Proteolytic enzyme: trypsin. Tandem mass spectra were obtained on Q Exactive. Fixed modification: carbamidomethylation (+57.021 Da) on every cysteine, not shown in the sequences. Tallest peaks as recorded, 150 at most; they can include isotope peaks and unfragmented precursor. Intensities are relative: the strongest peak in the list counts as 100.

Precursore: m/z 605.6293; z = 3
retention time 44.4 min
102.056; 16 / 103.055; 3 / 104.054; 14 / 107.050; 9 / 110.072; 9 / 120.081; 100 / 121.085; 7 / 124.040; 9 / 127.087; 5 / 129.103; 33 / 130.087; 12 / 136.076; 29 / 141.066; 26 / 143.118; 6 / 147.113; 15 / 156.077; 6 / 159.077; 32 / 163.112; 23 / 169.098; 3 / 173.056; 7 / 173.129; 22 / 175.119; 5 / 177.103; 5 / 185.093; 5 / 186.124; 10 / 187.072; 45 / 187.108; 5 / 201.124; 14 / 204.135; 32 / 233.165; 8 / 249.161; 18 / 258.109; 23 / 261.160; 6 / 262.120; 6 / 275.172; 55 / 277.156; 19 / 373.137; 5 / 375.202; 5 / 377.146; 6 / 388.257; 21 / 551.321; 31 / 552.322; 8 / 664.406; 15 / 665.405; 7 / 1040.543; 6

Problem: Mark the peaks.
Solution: y1 = 147.113, y2 = 204.135, y3 = 275.172, y4 = 388.257, y5 = 551.321, y6 = 664.406, y10 = 1040.543, b2 = 187.072, b3 = 258.109, b4 = 373.137, y1-H2O = 129.103, y1-NH3 = 130.087, y2-H2O = 186.124, y2-NH3 = 187.108, a2 = 159.077, internal DG = 173.056, internal SL-CO = 173.129, internal SL = 201.124, internal FI-CO = 233.165, internal IY-CO = 249.161, internal FI = 261.160, internal GGF = 262.120, internal IY = 277.156, internal GGFI = 375.202, internal DGGF = 377.146, immonium E = 102.056, immonium M = 104.054, immonium F = 120.081, immonium Y = 136.076, immonium F 13C = 121.085, y5 13C = 552.322, y6 13C = 665.405

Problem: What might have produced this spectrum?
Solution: GEADAMSLDGGFIYIAGK 99%

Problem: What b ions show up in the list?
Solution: b2, b3 and b4.

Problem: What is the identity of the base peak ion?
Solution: The ion at m/z 120.081 is immonium F, corresponding to the immonium ion of phenylalanine.

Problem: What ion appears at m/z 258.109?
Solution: m/z 258.109 is identified as b3, representing the first 3 residues (GEA), charge 1+.